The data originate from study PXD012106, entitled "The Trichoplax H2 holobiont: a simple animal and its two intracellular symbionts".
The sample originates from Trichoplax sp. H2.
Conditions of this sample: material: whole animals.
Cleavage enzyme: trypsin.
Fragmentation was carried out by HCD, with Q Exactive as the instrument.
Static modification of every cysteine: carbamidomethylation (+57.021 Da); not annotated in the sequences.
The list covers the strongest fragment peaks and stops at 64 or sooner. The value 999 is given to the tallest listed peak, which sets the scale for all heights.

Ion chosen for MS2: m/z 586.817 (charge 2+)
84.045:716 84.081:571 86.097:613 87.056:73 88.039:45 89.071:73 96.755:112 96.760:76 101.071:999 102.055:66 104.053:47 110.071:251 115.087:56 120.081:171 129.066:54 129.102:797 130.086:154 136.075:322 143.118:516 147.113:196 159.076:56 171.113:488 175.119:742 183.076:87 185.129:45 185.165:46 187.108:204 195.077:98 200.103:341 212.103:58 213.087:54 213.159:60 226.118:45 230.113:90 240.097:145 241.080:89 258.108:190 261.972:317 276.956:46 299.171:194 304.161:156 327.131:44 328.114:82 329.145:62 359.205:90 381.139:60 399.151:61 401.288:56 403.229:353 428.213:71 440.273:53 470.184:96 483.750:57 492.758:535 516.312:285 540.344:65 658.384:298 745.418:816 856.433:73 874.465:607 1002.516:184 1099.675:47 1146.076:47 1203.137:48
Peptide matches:
1) VAQESAALVER	99%
Elemental formula: C49H85N15O18
Calculated monoisotopic mass: 1171.6197 Da
Intensity explained: 64%
Peaks accounted for:
ion	m/z
y1	175.119
y2	304.161
y3	403.229
y4	516.312
y6	658.384
y7	745.418
y8	874.465
y9	1002.516
b2	171.113
b3	299.171
b4	428.213
y9-H2O 2+	492.758
a2	143.118
internal SA	159.076
internal AL	185.129
internal LV-CO	185.165
internal AQ	200.103
internal SAA-H2O	212.103
internal LV	213.159
internal SAA	230.113
internal QE-H2O	240.097
internal QE	258.108
internal AQE	329.145
Imm-E-H2O	84.045
Imm-L/I	86.097
Imm-Q	101.071
Imm-E	102.055